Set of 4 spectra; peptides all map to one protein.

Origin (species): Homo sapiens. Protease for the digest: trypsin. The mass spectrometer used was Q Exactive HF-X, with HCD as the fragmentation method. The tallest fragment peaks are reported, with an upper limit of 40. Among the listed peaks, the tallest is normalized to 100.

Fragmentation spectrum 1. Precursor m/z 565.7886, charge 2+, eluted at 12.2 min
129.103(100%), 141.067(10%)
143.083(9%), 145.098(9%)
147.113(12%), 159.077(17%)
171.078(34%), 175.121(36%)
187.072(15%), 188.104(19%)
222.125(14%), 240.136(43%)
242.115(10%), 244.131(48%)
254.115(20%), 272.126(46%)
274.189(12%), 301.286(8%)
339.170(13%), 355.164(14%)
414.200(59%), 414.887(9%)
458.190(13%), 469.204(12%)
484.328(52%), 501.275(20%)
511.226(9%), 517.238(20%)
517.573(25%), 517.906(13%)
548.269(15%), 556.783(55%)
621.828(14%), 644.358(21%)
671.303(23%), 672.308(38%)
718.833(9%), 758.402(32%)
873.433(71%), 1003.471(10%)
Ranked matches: {"EKDNC[+57.0215]PLVR": "firm, 99%"}
What each peak is: 175.12 is y1 | 240.14 is b2-H2O | 274.19 is y2 | 355.16 is b3-H2O | 469.20 is b4-H2O | 484.33 is y4 | 501.28 is y8++ | 556.78 is p-H2O++ | 644.36 is y5 | 758.40 is y6 | 873.43 is y7

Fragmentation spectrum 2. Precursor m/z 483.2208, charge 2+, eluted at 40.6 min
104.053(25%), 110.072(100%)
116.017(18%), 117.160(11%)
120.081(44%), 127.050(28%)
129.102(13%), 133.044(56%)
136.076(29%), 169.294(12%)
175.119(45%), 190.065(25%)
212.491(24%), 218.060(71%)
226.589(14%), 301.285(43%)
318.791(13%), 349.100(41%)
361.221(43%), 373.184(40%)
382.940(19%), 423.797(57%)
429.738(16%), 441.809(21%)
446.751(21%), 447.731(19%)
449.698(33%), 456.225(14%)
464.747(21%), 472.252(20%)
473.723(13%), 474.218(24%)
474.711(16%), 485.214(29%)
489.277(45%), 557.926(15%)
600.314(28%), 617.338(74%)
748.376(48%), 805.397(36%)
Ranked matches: {"C[+57.0215]GMQQSVR": "firm, 99%"}
What each peak is: 104.05 is immonium M | 133.04 is a1 | 175.12 is y1 | 190.07 is a2 | 218.06 is b2 | 349.10 is b3 | 361.22 is y3 | 472.25 is y4-NH3 | 474.22 is p-H2O++ | 474.71 is p-NH3++ | 489.28 is y4 | 600.31 is y5-NH3 | 617.34 is y5 | 748.38 is y6 | 805.40 is y7

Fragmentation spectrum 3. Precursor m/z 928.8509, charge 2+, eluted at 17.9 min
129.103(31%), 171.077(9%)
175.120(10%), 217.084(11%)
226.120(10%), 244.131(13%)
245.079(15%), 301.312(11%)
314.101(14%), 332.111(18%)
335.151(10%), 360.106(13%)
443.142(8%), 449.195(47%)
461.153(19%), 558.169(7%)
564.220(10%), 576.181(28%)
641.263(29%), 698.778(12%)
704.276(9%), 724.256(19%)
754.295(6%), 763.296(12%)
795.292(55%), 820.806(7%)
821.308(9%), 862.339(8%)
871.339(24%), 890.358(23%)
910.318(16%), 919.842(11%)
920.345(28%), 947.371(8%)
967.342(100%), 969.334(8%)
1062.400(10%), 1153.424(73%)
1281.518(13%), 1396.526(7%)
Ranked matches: {"N[+0.9840]TDEDKWGDAC[+57.0215]DNC[+57.0215]R": "firm, 99%"}
What each peak is: 175.12 is y1 | 217.08 is b2 | 244.13 is int(DK) | 245.08 is int(DE) | 314.10 is b3-H2O | 332.11 is b3 | 335.15 is y2 | 360.11 is int(DED) | 443.14 is b4-H2O | 449.20 is y3 | 461.15 is b4 | 558.17 is b5-H2O | 564.22 is y4 | 576.18 is b5 | 641.26 is y10++ | 698.78 is y11++ | 704.28 is b6 | 724.26 is y5 | 754.30 is y12-H2O++ | 763.30 is y12++ | 795.29 is y6 | 820.81 is y13++ | 821.31 is y13++ 13C | 862.34 is y14-H2O++ | 871.34 is y14++ | 890.36 is b7 | 910.32 is y7 | 919.84 is p-H2O++ | 920.35 is p-NH3++ | 947.37 is b8 | 967.34 is y8 | 1062.40 is b9 | 1153.42 is y9 | 1281.52 is y10

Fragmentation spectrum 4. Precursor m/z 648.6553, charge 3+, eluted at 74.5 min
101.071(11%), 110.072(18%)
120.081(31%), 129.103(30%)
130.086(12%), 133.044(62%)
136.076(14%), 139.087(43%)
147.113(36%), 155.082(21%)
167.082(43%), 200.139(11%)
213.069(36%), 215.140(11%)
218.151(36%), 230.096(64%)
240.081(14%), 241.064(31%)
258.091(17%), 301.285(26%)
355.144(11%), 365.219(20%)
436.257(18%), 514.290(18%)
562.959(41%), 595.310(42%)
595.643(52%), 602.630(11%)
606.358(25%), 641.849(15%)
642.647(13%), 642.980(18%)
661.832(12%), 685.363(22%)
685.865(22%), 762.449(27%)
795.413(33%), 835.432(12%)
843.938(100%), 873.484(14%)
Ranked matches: {"C[+57.0215]PPGYSGPTHQGVGLAFAK": "firm, 99%"}
What each peak is: 101.07 is immonium Q | 110.07 is immonium H | 120.08 is immonium F | 129.10 is y1-H2O | 130.09 is y1-NH3 | 133.04 is a1 | 136.08 is immonium Y | 147.11 is y1 | 155.08 is int(PG) | 200.14 is y2-H2O | 218.15 is y2 | 230.10 is a2 | 240.08 is b2-H2O | 258.09 is b2 | 355.14 is b3 | 365.22 is y3 | 436.26 is y4 | 514.29 is y10++ | 562.96 is y17+++ | 595.31 is y18+++ | 595.64 is y18+++ 13C | 606.36 is y6 | 641.85 is y13++ | 642.65 is p-H2O+++ | 642.98 is p-NH3+++ | 685.36 is y14++ | 685.87 is y14++ 13C | 762.45 is y8 | 795.41 is y16++ | 835.43 is y17-NH3++ | 843.94 is y17++ | 873.48 is y9-NH3

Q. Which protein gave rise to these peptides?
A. Cartilage oligomeric matrix protein (COMP, P49747).

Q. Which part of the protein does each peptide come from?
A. CGMQQSVR (72-79), CPPGYSGPTHQGVGLAFAK (154-172), EKDNCPLVR (324-332), NTDEDKWGDACDNCR (338-352).

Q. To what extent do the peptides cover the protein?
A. Sequence coverage is 7% (51 of 757 residues).